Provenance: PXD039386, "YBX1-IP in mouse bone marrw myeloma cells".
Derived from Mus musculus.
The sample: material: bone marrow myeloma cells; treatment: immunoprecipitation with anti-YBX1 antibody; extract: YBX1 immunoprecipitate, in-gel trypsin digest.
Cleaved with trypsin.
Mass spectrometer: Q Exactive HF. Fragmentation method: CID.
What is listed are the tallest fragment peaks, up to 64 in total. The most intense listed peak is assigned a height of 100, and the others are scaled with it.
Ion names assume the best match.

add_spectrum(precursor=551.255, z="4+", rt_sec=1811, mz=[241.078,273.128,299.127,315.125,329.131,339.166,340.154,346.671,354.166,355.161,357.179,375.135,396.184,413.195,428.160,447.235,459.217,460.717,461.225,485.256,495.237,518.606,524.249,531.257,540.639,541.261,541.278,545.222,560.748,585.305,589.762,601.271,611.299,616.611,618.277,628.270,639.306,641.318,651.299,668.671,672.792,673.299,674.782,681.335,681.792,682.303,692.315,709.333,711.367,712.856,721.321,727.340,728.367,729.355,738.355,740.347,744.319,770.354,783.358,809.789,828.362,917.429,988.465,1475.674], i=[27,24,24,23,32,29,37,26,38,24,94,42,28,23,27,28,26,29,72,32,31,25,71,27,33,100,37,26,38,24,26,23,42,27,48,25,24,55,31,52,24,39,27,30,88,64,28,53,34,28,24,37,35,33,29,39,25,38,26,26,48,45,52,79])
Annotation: b(5) 541.261 | b(3) 357.179 | y(10)(2+) 681.792 | y(11) 1475.674 | y(4) 641.318 | b(6)-18 709.333 | y(7) 988.465 | y(6) 917.429 | int. ENM 375.135 | y(5) 770.354 | b(3)-17 340.154 | b(6) 727.340 | b(3)-18 339.166 | y(3) 447.235 | b(2)-17 241.078 | y(6)(2+) 459.217 | y(10)-18(2+) 672.792
Match: QEVPSWLENMAFEH(cam)HYK
Probability correct: 0.85
Competing matches: something unlisted 0.15
Theoretical neutral mass: 2201.0000 Da
Precursor neutral mass: 2200.991 Da
Order not fixed by the main ion series: Q1-V3, P4-S5, E8-M10, H15-K17